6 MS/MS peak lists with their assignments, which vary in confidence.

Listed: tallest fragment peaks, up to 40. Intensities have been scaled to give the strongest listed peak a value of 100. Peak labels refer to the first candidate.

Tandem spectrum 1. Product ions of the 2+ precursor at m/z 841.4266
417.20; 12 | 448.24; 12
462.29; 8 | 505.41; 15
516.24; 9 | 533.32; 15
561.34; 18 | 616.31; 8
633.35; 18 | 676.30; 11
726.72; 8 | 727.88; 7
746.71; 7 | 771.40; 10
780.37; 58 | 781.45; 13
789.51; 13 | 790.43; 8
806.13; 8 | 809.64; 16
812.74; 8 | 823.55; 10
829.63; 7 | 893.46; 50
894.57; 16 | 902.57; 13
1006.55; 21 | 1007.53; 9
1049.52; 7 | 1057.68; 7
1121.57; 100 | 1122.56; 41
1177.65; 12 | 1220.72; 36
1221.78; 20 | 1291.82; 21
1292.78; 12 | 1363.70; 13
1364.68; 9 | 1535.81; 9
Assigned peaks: 448.24 (y4+); 505.41 (y5+ +G); 633.35 (y6+ +Q); 780.37 (y7+ +M[Oxidation]); 893.46 (y8+ +L); 1006.55 (y9+ +L); 1121.57 (y10+ +D); 1220.72 (y11+ +V); 1291.82 (y12+ +A); 462.29 (b5+); 561.34 (b6+ +V); 676.30 (b7+ +D); 789.51 (b8+ +L); 902.57 (b9+ +L); 1049.52 (b10+ +M[Oxidation]); 1177.65 (b11+ +Q); 1363.70 (b13+ +GE); 1535.81 (b15+ +TA); 616.31 (y6-NH3+); 771.40 (b8-H2O+); 533.32 (a6+); 781.45 (y7+ M+1); 790.43 (b8+ M+1); 894.57 (y8+ M+1); 1007.53 (y9+ M+1); 1122.56 (y10+ M+1); 1221.78 (y11+ M+1); 1292.78 (y12+ M+1); 1364.68 (b13+ M+1)
Ranked matches: {"LGGYAVDLLM[Oxidation]QGETAK": "99%"}
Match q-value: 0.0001 | Precursor neutral mass: 1680.839 Da

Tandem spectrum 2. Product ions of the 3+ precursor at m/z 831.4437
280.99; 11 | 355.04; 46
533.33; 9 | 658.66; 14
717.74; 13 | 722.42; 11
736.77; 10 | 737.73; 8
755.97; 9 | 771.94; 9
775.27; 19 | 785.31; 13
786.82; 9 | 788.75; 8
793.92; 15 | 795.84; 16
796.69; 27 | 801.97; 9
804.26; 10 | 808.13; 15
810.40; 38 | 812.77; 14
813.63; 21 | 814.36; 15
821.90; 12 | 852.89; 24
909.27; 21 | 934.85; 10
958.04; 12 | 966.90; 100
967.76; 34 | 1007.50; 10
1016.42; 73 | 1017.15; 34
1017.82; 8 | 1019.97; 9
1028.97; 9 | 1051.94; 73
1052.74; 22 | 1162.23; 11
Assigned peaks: 658.66 (y13++); 722.42 (y14++ +Q); 795.84 (y15++ +M[Oxidation]); 909.27 (y17++ +LL); 966.90 (y18++ +D); 1016.42 (y19++ +V); 1051.94 (y20++ +A); 755.97 (y21+++ +Y); 793.92 (y23+++ +GG); 533.33 (a6+)
Ranked matches: {"LGGYAVDLLM[Oxidation]QGETAKGVGIKNNK": "90%"}
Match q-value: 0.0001 | Precursor neutral mass: 2491.309 Da

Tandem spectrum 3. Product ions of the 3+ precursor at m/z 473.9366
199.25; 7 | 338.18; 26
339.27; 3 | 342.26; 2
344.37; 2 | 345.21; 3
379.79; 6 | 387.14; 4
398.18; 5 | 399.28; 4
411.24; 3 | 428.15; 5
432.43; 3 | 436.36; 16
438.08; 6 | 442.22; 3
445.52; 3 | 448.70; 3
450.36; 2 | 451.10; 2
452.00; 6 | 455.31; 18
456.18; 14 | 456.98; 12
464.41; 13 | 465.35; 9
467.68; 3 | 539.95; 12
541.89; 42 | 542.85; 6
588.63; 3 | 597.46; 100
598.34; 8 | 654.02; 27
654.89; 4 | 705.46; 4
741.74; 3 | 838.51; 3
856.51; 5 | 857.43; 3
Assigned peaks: 338.18 (y2+ +YR); 539.95 (y9++); 597.46 (y10++ +D); 654.02 (y11++ +L); 342.26 (b3+ +ILD); 541.89 (b10++); 199.25 (a2+); 436.36 (y11+++ or y3-NH3+)
Ranked matches: {"ILDGKQIAKDYR": "99%"}
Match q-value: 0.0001 | Precursor neutral mass: 1418.788 Da

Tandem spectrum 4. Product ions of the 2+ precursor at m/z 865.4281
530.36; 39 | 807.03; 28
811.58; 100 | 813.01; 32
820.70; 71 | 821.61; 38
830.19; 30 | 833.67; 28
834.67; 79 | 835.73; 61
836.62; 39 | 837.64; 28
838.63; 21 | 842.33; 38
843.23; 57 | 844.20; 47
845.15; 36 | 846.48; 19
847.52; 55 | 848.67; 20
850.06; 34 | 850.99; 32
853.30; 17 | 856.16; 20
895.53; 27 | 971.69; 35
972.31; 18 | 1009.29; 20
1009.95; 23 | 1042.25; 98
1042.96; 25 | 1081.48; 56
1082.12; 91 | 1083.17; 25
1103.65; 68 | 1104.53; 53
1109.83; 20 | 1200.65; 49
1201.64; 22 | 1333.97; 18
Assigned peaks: 530.36 (y4+); 1103.65 (y9+); 1200.65 (b10+); 1104.53 (y9+ M+1); 1201.64 (b10+ M+1)
Ranked matches: {"IVREESELEDAFHR": "60%", "another sequence or form": "40%"}
Precursor neutral mass: 1728.842 Da

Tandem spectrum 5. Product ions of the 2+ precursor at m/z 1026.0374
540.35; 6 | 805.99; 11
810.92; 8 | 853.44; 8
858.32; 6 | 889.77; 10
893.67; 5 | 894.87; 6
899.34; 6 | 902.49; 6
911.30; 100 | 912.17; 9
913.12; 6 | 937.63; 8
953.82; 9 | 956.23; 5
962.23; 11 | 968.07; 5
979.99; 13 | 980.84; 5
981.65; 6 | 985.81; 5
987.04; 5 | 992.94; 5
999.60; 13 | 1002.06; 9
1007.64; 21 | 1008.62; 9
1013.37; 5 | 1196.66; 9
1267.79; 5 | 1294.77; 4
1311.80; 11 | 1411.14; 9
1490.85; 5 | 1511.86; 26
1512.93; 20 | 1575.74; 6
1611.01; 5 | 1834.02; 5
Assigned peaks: 953.82 (y8+); 1196.66 (y10+ +NE); 1311.80 (y11+ +D); 1411.14 (y12+ +V); 1511.86 (y13+ +T); 1611.01 (y14+ +V); 805.99 (y14++); 911.30 (y16++ +PL); 540.35 (b5+); 1834.02 (b16+); 1294.77 (y11-NH3+); 1575.74 (b14-NH3+); 1512.93 (y13+ M+1)
Ranked matches: {"TEPLVTVDNEEAFFKLAK": "90%"}
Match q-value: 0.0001 | Precursor neutral mass: 2050.060 Da

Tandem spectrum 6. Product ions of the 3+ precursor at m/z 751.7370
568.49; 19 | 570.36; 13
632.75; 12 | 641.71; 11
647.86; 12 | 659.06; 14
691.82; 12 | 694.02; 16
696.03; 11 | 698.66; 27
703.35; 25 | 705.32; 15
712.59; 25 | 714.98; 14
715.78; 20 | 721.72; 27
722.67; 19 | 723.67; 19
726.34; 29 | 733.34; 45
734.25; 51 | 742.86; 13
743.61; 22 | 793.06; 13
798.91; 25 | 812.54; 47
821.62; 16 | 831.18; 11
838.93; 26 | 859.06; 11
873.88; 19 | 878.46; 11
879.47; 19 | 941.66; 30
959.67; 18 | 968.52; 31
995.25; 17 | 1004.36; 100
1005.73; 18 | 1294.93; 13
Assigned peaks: 812.54 (y7+); 959.67 (y8+ +F); 659.06 (y12++); 838.93 (y15++ +TEE); 968.52 (y17++ +FL); 1004.36 (y18++ +A); 1294.93 (b12+); 647.86 (b12++); 721.72 (b13++ +F); 1005.73 (b18++); 941.66 (y8-H2O+); 712.59 (b13-H2O++)
Ranked matches: {"FVAFLTEETKGAFPTWLAPK": "90%"}
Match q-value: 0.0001 | Precursor neutral mass: 2252.189 Da

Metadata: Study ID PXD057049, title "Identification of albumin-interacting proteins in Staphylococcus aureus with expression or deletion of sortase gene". The origin of the sample is Staphylococcus aureus. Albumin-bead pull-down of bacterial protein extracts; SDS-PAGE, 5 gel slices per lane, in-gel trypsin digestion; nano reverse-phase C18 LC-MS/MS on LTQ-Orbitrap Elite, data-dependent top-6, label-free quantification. Recorded for this sample: genotype: srtA deletion; treatment: albumin bait; extract: albumin pull-down. For digestion, trypsin was used. Spectra were acquired by CID fragmentation; the instrument was LTQ Orbitrap Elite. Low-resolution MS/MS; allow 0.5 m/z on fragment masses.